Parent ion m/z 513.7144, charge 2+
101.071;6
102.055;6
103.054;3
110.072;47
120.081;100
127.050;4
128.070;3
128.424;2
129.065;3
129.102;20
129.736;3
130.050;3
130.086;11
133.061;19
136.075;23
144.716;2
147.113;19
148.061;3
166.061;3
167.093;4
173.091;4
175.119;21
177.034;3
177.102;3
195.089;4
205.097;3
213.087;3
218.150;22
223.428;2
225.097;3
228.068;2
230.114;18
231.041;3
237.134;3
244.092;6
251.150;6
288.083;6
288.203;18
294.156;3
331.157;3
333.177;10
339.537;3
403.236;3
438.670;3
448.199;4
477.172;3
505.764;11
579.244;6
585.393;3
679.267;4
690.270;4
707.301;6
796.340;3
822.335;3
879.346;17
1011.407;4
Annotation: {"147.113": "y1", "218.150": "y2", "333.177": "y3", "448.199": "y4", "579.244": "y5", "707.301": "y6", "822.335": "y7", "879.346": "y8", "205.097": "b2", "129.102": "y1-H2O", "130.086": "y1-NH3", "690.270": "y6-NH3", "177.102": "a2", "244.092": "int(DQ)", "101.071": "immonium Q", "120.081": "immonium F"}
ID: FGDQMDN[+0.9840]AK (prob. 0.99)
Modified residues: deamidation on N7
Calculated mass: 1025.4124 Da
Precursor mass error: +1.8 ppm
Backbone bonds with an ion: 8 of 8
Neutral mass: 1025.414 Da

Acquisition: The sample comes from Homo sapiens. Sample details: method: Q Exactive, LC-MS/MS. The peptide ions were fragmented by HCD.